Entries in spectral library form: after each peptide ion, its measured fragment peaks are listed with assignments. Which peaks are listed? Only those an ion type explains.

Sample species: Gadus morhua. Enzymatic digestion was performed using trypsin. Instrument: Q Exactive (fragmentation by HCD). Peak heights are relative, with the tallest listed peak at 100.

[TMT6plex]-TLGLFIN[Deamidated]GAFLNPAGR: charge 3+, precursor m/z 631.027
120.081, 79 [imm(F)]
169.097, 3 [internal-PA]
173.056, 5 [internal-N[Deamidated]G]
175.119, 8 [y1]
226.119, 4 [internal-PAG]
230.170, 23 [whole tag]
232.140, 4 [y2]
233.165, 8 [internal-LF-CO]
244.093, 9 [internal-N[Deamidated]GA]
261.160, 3 [internal-LF]
276.134, 3 [internal-GAF]
331.218, 9 [b1]
383.204, 12 [y4-NH3]
391.161, 4 [internal-N[Deamidated]GAF]
400.230, 34 [y4]
444.302, 9 [b2]
497.247, 9 [y5-NH3]
501.324, 50 [b3]
514.273, 28 [y5]
586.413, 25 [a4]
614.408, 100 [b4]
627.358, 28 [y6]
733.482, 20 [a5]
761.476, 84 [b5]
774.426, 26 [y7]
845.463, 10 [y8]
874.560, 10 [b6]
902.485, 23 [y9]
989.587, 4 [b7]
1000.486, 5 [y10-NH3]
1017.511, 47 [y10]
1046.609, 4 [b8]
1099.633, 3 [b9-H2O]
1117.646, 4 [b9]
1130.594, 4 [y11]
Reliability: secure

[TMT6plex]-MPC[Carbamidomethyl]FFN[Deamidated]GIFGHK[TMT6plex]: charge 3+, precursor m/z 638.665
110.072, 30 [imm(H)]
120.081, 100 [imm(F)]
167.093, 5 [internal-GH-CO]
195.088, 6 [internal-GH]
230.170, 75 [whole tag]
257.171, 24 [y2++]
258.091, 9 [internal-PC[Carbamidomethyl]]
285.682, 13 [y3++]
333.215, 11 [a1]
359.216, 13 [y4++]
361.210, 34 [b1]
376.275, 75 [y1]
405.159, 6 [internal-PC[Carbamidomethyl]F]
513.335, 21 [y2]
570.356, 40 [y3]
590.299, 6 [a3]
618.293, 29 [b3]
717.425, 25 [y4]
737.368, 17 [a4]
765.363, 25 [b4]
884.436, 5 [a5]
887.530, 7 [y6]
912.431, 11 [b5]
1002.556, 9 [y7]
1027.458, 8 [b6]
1056.486, 5 [a7]
1084.479, 22 [b7]
Reliability: secure

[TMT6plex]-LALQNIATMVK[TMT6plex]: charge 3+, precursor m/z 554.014
173.092, 3 [internal-AT]
205.101, 7 [internal-TM-CO]
230.170, 25 [whole tag]
233.096, 3 [internal-TM]
243.109, 4 [internal-QN]
315.259, 4 [a1]
343.254, 12 [b1]
376.276, 59 [y1]
386.296, 2 [a2]
414.291, 47 [b2]
475.344, 62 [y2]
499.380, 4 [a3]
527.376, 60 [b3]
606.385, 26 [y3]
627.440, 6 [a4]
655.434, 55 [b4]
689.422, 2 [y4-H2O]
707.433, 39 [y4]
741.482, 10 [a5]
752.450, 3 [b5-NH3]
760.459, 13 [y5-H2O]
769.477, 100 [b5]
778.469, 27 [y5]
854.567, 2 [a6]
882.561, 7 [b6]
953.597, 3 [b7]
1036.635, 5 [b8-H2O]
Reliability: secure

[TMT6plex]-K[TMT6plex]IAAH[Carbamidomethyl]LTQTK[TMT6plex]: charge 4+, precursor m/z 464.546
110.072, 57 [imm(H)]
230.170, 100 [whole tag]
294.218, 14 [b1++]
346.227, 64 [b5+++]
350.759, 49 [b2++]
376.275, 53 [y1]
386.278, 34 [b3++]
421.797, 94 [b4++]
459.312, 9 [y2-H2O]
460.046, 11 [prec-H2O++++]
460.294, 7 [b8+++]
477.323, 25 [y2]
587.427, 9 [b1]
588.354, 12 [y3-NH3]
605.382, 17 [y3]
706.430, 21 [y4]
819.514, 10 [y5]
Reliability: probable